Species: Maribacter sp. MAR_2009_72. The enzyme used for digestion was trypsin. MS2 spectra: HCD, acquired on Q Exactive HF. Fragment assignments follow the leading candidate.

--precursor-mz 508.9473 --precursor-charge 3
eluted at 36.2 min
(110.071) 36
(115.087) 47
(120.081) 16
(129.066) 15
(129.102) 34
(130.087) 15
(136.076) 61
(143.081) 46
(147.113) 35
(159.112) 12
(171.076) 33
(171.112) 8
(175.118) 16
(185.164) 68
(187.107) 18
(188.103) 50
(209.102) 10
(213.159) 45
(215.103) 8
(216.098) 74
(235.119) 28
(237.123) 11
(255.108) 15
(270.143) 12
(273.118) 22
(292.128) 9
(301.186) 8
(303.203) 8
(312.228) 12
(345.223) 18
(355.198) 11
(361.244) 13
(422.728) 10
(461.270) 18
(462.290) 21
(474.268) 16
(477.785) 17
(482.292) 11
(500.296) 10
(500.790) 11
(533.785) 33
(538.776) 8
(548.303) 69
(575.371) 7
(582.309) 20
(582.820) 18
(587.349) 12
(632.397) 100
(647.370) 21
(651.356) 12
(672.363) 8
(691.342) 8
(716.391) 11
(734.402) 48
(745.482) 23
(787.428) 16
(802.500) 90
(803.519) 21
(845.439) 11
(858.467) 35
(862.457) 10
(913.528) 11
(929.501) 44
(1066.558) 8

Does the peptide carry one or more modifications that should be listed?
No, none.

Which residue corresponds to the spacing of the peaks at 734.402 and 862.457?
The difference is 128.055, which corresponds to glutamine (Q), residue mass 128.059.

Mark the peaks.
147.113 y1 +K; 303.203 y3 +GV; 461.270 y5 +GT; 548.303 y6 +S; 647.370 y7 +V; 734.402 y8 +S; 862.457 y9 +Q; 213.159 b2 +VI; 312.228 b3 +V; 129.102 y1-18; 130.087 y1-17; 716.391 y8-18; 845.439 y9-17; 422.728 y9-18^2; 482.292 b5-18; 185.164 a2; 216.098 internal GTG; 136.076 imm. Y

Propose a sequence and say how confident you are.
VIVSTYQSVSGTGVK (0.99)
Further peaks fit a co-eluting peptide: AAMSPHAAAELEGIR/3 at m/z 508.59, with 143.081 b2; 175.118 y1; 345.223 y3; 474.268 y4; 587.349 y5; 787.428 y7; 858.467 y8; 929.501 y9; 1066.558 y10